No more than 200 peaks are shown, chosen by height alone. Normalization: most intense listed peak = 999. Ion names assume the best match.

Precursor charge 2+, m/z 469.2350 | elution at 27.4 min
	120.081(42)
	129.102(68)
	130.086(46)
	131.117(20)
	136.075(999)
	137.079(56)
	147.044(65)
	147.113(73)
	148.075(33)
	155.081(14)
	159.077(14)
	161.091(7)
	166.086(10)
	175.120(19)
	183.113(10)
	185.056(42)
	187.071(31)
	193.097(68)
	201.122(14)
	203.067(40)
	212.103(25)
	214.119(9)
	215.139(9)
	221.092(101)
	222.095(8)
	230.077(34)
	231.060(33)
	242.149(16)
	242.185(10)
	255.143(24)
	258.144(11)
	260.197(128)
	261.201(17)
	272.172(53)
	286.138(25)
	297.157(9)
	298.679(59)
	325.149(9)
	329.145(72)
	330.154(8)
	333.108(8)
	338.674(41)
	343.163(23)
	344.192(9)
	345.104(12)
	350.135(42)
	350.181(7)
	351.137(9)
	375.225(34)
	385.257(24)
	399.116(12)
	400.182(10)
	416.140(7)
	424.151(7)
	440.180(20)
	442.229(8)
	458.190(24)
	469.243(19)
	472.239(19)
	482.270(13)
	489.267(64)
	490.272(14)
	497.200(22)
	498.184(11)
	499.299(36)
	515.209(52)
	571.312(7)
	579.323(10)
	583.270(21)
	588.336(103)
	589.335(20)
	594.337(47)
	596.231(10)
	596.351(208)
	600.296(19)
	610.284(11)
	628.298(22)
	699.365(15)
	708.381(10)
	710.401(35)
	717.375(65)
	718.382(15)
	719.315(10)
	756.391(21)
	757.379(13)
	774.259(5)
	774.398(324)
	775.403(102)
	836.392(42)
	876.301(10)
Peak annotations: 147.113 is y1, 260.197 is y2, 375.225 is y3, 489.267 is y4, 588.336 is y5, 717.375 is y6, 774.398 is y7, 221.092 is b2, 350.135 is b3, 129.102 is y1-H2O, 130.086 is y1-NH3, 242.185 is y2-H2O, 472.239 is y4-NH3, 571.312 is y5-NH3, 699.365 is y6-H2O, 756.391 is y7-H2O, 757.379 is y7-NH3, 193.097 is a2, 159.077 is int(GE-CO), 187.071 is int(GE), 214.119 is int(VN), 230.077 is int(ND), 286.138 is int(GEV), 325.149 is int(EVN-H2O), 329.145 is int(VND), 343.163 is int(EVN), 400.182 is int(GEVN), 442.229 is int(VNDI), 458.190 is int(EVND), 136.075 is Imm-Y, 137.079 is Imm-Y isotope, 222.095 is b2 isotope, 261.201 is y2 isotope, 351.137 is b3 isotope, 490.272 is y4 isotope, 589.335 is y5 isotope, 718.382 is y6 isotope, 775.403 is y7 isotope
Best hit: YGEVNDIK
Confidence: almost certain
Next best: none found
Calculated mass: 936.4553 Da | Bonds covered: 7 of 7 | From protein: Coagulation factor XIII A chain (F13A1, P00488) | Residues whose order the peaks leave open: none

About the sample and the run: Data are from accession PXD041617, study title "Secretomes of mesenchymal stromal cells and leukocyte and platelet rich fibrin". Sample organism: Homo sapiens. The protein sample was treated with trypsin for digestion. The fragmentation method was HCD, and the measurements were made on LTQ Orbitrap Elite.